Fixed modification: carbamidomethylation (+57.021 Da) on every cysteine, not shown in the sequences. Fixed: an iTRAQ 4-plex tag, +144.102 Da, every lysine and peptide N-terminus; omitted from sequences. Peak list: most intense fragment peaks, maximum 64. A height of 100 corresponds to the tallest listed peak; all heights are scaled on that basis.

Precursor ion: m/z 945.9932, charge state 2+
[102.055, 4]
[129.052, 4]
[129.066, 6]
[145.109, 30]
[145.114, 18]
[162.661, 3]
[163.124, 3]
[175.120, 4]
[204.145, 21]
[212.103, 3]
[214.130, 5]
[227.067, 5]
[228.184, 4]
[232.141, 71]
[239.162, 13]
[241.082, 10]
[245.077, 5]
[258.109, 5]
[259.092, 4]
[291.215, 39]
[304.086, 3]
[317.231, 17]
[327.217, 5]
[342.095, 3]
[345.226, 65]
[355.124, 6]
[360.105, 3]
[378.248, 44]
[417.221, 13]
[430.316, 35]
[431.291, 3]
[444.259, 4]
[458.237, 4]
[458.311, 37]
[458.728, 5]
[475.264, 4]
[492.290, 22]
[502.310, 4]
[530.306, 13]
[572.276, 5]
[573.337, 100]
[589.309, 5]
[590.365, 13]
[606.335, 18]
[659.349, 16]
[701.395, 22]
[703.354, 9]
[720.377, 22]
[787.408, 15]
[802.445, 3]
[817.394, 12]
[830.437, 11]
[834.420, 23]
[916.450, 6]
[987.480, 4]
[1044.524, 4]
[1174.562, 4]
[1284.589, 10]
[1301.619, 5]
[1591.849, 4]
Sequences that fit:
1) SLLDQENLNNNNSK, 0.99
Modifications: only the fixed ones | Formula: C72[13C]6H131N23[15N]2O29 | Theoretical neutral mass: 1889.9687 Da | Precursor error: +1.7 ppm | Cleavages seen: 12 of 13 | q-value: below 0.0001 | Protein match: Protein phosphatase Slingshot homolog 1 (Ssh1, Q76I79) | Position in protein: 613-626 | Precursor neutral mass: 1889.972 Da | Residues the ladder does not order: N7-L8
Fragment matches:
  102.06 imm(E)
  145.11 tag ion
  204.15 a_1
  232.14 b_1
  258.11 int. QE
  291.22 y_1
  317.23 a_2
  327.22 b_2-H2O
  345.23 b_2
  378.25 y_2
  430.32 a_3
  458.31 b_3
  475.26 y_3-NH3
  492.29 y_3
  573.34 b_4
  589.31 y_4-NH3
  606.34 y_4
  701.40 b_5
  703.35 y_5-NH3
  720.38 y_5
  802.45 a_6
  817.39 y_6-NH3
  830.44 b_6
  834.42 y_6
  1044.52 y_8-NH3
  1301.62 y_10-NH3

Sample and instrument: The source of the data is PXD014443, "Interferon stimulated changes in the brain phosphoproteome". Source species: Mus musculus. Sample conditions: material: primary astrocytes; extract: singly phosphorylated peptides; fraction: 2. The proteins were cleaved with trypsin. Acquired on Q Exactive.